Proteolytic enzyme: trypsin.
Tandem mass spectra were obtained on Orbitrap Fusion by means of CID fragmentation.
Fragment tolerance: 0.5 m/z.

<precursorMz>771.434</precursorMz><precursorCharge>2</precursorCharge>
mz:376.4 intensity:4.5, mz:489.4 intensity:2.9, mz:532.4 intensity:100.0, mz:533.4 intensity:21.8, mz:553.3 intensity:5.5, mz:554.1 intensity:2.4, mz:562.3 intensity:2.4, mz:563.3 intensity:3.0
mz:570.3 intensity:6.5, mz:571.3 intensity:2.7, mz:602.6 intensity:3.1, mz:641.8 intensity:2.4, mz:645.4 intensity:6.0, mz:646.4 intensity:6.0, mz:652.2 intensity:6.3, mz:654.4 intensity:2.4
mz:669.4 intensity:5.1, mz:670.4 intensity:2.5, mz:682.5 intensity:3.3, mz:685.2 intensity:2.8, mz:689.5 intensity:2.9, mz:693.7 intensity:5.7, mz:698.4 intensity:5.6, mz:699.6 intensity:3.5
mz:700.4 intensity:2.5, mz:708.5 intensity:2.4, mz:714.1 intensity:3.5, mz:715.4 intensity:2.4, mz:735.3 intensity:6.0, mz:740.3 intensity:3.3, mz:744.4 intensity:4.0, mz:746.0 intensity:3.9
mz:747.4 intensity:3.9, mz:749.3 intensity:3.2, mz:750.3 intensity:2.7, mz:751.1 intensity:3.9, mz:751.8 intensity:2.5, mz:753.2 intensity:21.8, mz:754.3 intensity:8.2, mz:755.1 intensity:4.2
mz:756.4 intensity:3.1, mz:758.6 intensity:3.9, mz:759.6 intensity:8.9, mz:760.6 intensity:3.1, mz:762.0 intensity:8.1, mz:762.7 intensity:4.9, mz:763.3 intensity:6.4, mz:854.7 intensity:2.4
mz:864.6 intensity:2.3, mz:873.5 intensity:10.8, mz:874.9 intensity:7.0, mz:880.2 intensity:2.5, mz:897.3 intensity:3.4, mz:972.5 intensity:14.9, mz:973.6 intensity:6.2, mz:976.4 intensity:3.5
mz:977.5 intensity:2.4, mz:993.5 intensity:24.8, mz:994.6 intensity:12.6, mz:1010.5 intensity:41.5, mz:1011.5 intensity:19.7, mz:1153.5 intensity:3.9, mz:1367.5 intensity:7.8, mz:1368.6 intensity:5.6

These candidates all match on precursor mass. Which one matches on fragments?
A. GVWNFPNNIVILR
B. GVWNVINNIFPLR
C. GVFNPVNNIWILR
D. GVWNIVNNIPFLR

D (GVWNIVNNIPFLR).

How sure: near certain
Peak identities: 532.4 [y4]; 533.4 [y4 isotope]; 553.3 [b5-NH3]; 554.1 [b5-NH3 isotope]; 570.3 [b5]; 571.3 [b5 isotope]; 645.4 [y5]; 652.2 [b6-NH3]; 669.4 [b6]; 670.4 [b6 isotope]; 759.6 [y6]; 760.6 [y6 isotope]; 873.5 [y7]; 972.5 [y8]; 973.6 [y8 isotope]; 993.5 [b9-NH3]; 994.6 [b9-NH3 isotope]; 1010.5 [b9]; 1011.5 [b9 isotope]